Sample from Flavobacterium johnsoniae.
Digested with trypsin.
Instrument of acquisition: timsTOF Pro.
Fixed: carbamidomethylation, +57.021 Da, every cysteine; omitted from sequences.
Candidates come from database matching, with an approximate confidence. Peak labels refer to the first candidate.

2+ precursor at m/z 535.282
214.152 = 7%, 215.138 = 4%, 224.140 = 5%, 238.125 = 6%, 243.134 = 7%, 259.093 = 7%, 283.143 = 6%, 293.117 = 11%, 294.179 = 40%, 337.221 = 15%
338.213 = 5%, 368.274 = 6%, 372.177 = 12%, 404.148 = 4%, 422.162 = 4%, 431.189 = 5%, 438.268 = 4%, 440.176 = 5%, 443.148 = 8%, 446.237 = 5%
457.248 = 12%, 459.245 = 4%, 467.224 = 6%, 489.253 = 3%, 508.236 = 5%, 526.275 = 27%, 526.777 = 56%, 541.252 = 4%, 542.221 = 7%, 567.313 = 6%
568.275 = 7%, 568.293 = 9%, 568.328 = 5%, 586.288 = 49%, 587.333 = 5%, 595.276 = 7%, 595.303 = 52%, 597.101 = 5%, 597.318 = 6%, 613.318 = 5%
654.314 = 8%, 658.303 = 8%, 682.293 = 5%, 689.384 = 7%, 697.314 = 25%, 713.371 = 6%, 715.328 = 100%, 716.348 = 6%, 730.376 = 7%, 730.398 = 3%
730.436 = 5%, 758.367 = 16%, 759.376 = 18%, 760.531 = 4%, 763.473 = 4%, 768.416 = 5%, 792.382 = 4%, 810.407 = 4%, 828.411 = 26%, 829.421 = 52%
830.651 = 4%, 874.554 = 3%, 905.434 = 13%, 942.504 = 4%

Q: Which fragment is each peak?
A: 294.179 y2 +FK | 457.248 y3 +Y | 586.288 y4 +E | 715.328 y5 +E | 828.411 y6 +L | 613.318 b5 | 568.275 y4-H2O | 697.314 y5-H2O | 810.407 y6-H2O | 224.140 b2-H2O | 337.221 b3-H2O | 338.213 b3-NH3 | 595.303 b5-H2O | 758.367 b6-H2O | 905.434 b7-H2O | 214.152 a2 | 526.275 parent-H2O(2+) | 215.138 int LE-CO | 243.134 int LE | 259.093 int EE | 372.177 int LEE

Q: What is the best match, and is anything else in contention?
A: QLLEEYFK (very strong)